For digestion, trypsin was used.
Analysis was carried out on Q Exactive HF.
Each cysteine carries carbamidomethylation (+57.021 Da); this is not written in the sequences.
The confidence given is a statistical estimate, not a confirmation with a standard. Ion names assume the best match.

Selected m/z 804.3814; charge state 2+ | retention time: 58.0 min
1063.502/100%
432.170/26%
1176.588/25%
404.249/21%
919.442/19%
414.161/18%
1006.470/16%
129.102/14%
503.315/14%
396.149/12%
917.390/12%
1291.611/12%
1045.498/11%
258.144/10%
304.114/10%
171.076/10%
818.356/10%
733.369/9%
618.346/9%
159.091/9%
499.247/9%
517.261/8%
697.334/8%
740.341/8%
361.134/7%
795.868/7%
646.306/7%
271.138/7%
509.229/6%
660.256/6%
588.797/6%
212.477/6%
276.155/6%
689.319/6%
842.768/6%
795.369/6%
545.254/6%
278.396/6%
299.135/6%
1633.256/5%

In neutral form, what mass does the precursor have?
The m/z less the proton mass (1.00728), all multiplied by 2, is 1606.748 Da.

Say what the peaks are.
1063.502 y(9), 432.170 b(5), 1176.588 y(10), 404.249 y(3), 919.442 y(7), 414.161 b(5)-H2O, 1006.470 y(8), 129.102 y(1)-H2O, 503.315 y(4), 1291.611 y(11), 1045.498 y(9)-H2O, 258.144 y(2)-H2O, 304.114 STD internal, 733.369 y(6), 618.346 y(5), 159.091 immonium W, 517.261 a(6), 740.341 y(13) 2+, 361.134 GSTD internal, 795.868 p-NH3 2+, 646.306 y(11) 2+, 588.797 y(10) 2+, 276.155 y(2), 689.319 b(8), 795.369 p-H2O 2+, 545.254 b(6), 299.135 b(4)-H2O

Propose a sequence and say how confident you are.
AGSTDIGSWDDVKEK [very high]

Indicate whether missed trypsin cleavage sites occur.
1: after K13.

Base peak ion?
The peak at m/z 1063.502 is assigned to y(9), which represents the last 9 residues (GSWDDVKEK), charge 1+.